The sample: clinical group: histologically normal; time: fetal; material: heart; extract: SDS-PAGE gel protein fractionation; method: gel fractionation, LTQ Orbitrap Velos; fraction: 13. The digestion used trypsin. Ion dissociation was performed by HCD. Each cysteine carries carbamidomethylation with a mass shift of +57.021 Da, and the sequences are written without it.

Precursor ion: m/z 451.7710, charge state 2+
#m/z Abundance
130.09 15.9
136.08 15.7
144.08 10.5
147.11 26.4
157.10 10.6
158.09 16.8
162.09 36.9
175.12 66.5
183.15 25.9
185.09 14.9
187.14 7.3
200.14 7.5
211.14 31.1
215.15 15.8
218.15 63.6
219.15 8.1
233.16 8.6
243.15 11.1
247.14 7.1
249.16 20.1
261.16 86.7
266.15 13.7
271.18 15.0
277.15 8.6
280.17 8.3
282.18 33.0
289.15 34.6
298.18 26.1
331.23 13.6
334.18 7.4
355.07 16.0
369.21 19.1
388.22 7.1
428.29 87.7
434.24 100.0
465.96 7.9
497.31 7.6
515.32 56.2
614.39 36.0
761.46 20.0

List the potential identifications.
1) [+42.0106]-VFVSPLAK: 99%

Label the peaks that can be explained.
147.11 y1+ | 218.15 y2+ | 331.23 y3+ | 428.29 y4+ | 515.32 y5+ | 614.39 y6+ | 761.46 y7+ | 289.15 b2+ | 388.22 b3+ | 130.09 y1-NH3+ | 200.14 y2-H2O+ | 497.31 y5-H2O+ | 249.16 y5-H2O++ | 261.16 a2+ | 157.10 internal-SP-CO | 183.15 internal-PL-CO | 185.09 internal-SP | 211.14 internal-PL | 219.15 internal-FV-CO | 247.14 internal-FV | 280.17 internal-SPL-H2O | 282.18 internal-PLA | 298.18 internal-SPL | 334.18 internal-FVS | 369.21 internal-SPLA

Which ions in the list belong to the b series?
b2 and b3.

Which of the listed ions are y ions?
y1, y2, y3, y4, y5, y6 and y7.